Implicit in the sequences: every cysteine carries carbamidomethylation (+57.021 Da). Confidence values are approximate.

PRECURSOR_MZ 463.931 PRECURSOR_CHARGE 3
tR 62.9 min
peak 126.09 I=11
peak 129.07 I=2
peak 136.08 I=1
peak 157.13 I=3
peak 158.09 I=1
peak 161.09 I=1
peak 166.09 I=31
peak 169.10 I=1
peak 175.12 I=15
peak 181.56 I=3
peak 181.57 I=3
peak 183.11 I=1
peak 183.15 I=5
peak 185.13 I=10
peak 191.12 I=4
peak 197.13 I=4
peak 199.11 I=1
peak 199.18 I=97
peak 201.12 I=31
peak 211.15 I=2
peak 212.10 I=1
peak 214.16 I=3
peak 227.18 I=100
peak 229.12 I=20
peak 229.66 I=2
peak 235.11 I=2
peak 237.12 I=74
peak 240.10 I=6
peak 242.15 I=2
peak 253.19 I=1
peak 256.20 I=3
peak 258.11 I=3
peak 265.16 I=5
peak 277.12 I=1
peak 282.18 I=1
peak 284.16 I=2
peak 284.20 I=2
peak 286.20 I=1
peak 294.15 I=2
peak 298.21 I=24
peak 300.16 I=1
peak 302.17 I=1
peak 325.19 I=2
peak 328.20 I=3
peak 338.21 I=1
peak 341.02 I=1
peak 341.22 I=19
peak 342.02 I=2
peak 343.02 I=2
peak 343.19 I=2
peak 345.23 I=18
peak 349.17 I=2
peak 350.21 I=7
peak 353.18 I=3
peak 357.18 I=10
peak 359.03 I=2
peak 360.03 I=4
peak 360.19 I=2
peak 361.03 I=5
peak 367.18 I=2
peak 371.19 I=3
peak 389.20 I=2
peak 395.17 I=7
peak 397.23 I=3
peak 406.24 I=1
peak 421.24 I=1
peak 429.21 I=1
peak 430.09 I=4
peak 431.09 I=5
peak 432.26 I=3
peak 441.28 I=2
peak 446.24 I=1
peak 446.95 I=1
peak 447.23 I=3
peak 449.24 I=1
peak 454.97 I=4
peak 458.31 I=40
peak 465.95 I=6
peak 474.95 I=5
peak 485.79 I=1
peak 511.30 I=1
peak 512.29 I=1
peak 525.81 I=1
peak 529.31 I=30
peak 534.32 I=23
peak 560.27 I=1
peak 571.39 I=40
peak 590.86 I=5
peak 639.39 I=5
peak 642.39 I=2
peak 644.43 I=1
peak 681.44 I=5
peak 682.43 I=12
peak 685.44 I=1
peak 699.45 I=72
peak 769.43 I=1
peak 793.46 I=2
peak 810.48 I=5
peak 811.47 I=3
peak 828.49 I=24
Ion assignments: y1 = 175.12; y2 = 345.23; y3 = 432.26; y4 = 529.31; y4(2+) = 265.16; y5 = 642.39; b3 = 302.17; b4 = 449.24; y1-NH3 = 158.09; y2-NH3 = 328.20; y4-H2O = 511.30; y4-NH3 = 512.29; b3-H2O = 284.16; b5-H2O = 560.27; a2 = 161.09; a4 = 421.24; K(ac)-NH3 immonium = 126.09
Top candidate: TSIFEK(ac)LPSK(ac)R
Reliability: 40%
Alternatives: none of these (prob. 60%)
Neutral mass: 1388.771 Da

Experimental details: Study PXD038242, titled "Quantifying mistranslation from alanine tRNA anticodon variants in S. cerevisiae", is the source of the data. The sample material stems from Saccharomyces cerevisiae. Digestion enzyme: trypsin. Measured on Orbitrap Eclipse (HCD).